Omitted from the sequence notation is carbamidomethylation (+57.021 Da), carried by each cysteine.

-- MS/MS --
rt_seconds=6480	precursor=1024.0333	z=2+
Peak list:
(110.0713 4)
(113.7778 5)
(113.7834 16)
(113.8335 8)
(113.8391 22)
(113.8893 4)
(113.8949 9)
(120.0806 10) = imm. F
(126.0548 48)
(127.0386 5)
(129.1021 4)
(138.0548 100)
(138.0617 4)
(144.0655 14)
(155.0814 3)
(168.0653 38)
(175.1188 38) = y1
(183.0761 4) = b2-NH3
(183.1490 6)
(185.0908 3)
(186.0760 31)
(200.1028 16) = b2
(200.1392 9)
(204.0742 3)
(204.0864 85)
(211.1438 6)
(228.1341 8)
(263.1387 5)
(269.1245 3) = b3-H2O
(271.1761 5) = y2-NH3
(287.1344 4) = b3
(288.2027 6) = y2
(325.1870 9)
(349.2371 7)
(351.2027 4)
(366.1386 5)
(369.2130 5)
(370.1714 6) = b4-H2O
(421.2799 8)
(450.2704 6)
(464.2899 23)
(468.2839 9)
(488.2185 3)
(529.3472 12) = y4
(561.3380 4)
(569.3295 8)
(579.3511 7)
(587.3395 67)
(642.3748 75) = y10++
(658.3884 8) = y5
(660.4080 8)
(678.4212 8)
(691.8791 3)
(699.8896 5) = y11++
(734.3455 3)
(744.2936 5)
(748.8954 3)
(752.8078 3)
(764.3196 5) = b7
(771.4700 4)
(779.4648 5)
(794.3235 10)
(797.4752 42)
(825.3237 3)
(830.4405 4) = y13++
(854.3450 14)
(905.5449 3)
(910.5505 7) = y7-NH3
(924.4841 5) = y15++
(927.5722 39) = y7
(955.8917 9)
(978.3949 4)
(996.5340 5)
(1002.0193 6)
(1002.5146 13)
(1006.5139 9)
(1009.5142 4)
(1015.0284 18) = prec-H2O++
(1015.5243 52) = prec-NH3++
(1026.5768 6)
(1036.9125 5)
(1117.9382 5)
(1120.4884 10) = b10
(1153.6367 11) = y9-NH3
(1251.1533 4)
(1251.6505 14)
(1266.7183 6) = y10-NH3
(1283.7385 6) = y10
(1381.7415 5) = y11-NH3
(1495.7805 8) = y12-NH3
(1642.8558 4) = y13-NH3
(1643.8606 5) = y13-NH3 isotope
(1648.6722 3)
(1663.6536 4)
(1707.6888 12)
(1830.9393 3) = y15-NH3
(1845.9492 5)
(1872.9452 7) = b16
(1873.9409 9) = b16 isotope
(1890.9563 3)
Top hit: AQSTFNDLQDLREQILR (prob. 0.99)
Modifications: none
Precursor error: +1.3 ppm
Explained intensity: 32%
Bond coverage: 10 of 16
Observed mass: 2046.052 Da

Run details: The sample under study is from Bos taurus. The sample: material: rod outer segment membranes. Proteolysis was carried out with trypsin. The measurements used Orbitrap Exploris 480 as the mass spectrometer and HCD for fragmentation.